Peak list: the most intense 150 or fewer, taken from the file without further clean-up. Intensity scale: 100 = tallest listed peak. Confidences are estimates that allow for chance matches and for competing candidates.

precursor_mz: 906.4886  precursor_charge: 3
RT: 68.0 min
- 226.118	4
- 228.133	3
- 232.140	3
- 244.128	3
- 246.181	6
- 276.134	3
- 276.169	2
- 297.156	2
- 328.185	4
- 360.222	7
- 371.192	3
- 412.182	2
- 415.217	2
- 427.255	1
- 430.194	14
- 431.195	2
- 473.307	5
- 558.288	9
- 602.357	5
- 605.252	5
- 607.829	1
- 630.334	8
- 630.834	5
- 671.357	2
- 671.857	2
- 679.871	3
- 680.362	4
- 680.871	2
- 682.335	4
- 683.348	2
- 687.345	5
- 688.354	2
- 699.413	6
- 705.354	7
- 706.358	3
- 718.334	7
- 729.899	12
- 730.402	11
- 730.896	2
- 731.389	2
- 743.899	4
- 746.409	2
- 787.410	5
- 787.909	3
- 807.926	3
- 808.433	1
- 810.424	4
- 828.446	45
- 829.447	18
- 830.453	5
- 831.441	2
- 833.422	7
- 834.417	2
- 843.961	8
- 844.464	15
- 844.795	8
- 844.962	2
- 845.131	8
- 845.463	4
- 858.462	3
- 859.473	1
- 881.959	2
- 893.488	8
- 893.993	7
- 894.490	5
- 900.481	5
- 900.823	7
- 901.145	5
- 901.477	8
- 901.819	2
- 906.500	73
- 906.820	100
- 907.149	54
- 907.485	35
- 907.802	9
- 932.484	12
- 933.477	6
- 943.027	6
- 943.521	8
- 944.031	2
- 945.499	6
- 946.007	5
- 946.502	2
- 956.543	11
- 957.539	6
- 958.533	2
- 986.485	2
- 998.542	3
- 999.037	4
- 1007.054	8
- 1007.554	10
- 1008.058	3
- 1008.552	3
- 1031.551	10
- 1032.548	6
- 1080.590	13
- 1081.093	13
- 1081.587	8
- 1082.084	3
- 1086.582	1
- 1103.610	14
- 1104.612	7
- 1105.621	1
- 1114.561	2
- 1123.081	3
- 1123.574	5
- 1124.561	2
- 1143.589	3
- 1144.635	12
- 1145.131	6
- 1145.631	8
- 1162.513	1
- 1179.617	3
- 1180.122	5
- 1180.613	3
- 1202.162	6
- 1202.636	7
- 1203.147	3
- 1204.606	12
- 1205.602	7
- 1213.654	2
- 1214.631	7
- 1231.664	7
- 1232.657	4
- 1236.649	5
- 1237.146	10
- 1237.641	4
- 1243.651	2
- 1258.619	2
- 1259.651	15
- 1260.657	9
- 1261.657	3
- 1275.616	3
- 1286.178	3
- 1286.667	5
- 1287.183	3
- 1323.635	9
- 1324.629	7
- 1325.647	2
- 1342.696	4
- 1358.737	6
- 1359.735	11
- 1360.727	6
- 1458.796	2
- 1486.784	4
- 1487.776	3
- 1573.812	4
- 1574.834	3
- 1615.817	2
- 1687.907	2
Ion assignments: 228.133 int(QV); 244.128 int(DK); 246.181 y_2; 276.134 int(FQ); 276.169 int(KF); 297.156 b_3-H2O; 328.185 int(VLD); 360.222 y_3; 412.182 b_4-H2O; 427.255 int(VVLD); 430.194 b_4; 431.195 b_4 M+1; 473.307 y_4; 558.288 b_5; 602.357 y_5; 607.829 y_10-NH3^2; 630.334 b_11^2; 630.834 b_11^2 M+1; 671.357 b_12-NH3^2; 671.857 b_12-NH3^2 M+1; 679.871 b_12^2; 680.362 y_11^2; 687.345 b_6-H2O; 688.354 b_6-H2O M+1; 705.354 b_6; 706.358 b_6 M+1; 729.899 y_12^2; 730.402 y_12^2 M+1; 731.389 y_6; 743.899 b_13^2; 787.410 y_13^2; 787.909 y_13^2 M+1; 807.926 b_14^2; 808.433 b_14^2 M+1; 810.424 y_7-H2O; 828.446 y_7; 829.447 y_7 M+1; 830.453 y_7 M+2; 833.422 b_7; 843.961 y_14^2; 844.464 y_21^3; 844.795 y_21^3 M+1; 845.131 y_21^3 M+2; 845.463 y_21^3 M+3; 893.488 y_15^2; 893.993 y_15^2 M+1; 894.490 y_15^2 M+2; 900.481 parent-H2O^3; 900.823 parent-H2O^3 M+1; 932.484 b_8; 943.027 y_16^2; 943.521 y_16^2 M+1; 944.031 y_16^2 M+2; 945.499 b_16^2; 946.007 b_16^2 M+1; 946.502 b_16^2 M+2; 956.543 y_8; 957.539 y_8 M+1; 998.542 y_17-NH3^2; 999.037 y_17-NH3^2 M+1; 1007.054 y_17^2; 1007.554 y_17^2 M+1; 1008.058 y_17^2 M+2; 1008.552 y_17^2 M+3; 1031.551 b_9; 1032.548 b_9 M+1; 1080.590 y_18^2; 1081.093 y_18^2 M+1; 1081.587 y_18^2 M+2; 1082.084 y_18^2 M+3; 1086.582 y_9-NH3; 1103.610 y_9; 1104.612 y_9 M+1; 1105.621 y_9 M+2; 1114.561 b_19-NH3^2; 1123.081 b_19^2; 1123.574 b_19^2 M+1; 1144.635 b_10; 1145.631 b_10 M+1; 1179.617 b_20^2; 1180.122 b_20^2 M+1; 1202.162 y_20^2; 1213.654 y_10-H2O; 1214.631 y_10-NH3; 1231.664 y_10; 1232.657 y_10 M+1; 1236.649 b_21^2; 1237.146 b_21^2 M+1; 1237.641 b_21^2 M+2; 1259.651 b_11; 1260.657 b_11 M+1; 1261.657 b_11 M+2; 1286.178 b_22^2; 1342.696 y_11-NH3; 1358.737 b_12; 1359.735 y_11; 1458.796 y_12; 1486.784 b_13; 1487.776 b_13 M+1; 1573.812 y_13
Best hit: ADKDKFQVVLDVQQFKPEEINVK (99%)
Modifications: none
Calculated monoisotopic mass: 2716.4436 Da
Error: +0.1 ppm
Matched intensity: 59%
Bond coverage: 21 of 22
Protein: SHSP domain-containing protein (100118094, A0A7M7TCA2)
Neutral mass: 2716.444 Da

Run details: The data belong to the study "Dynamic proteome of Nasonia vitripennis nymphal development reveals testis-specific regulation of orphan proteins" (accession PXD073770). Sampled organism(s): Nasonia vitripennis. Proteins were cut into peptides with trypsin. The mass spectrometer used for acquisition was Q Exactive HF.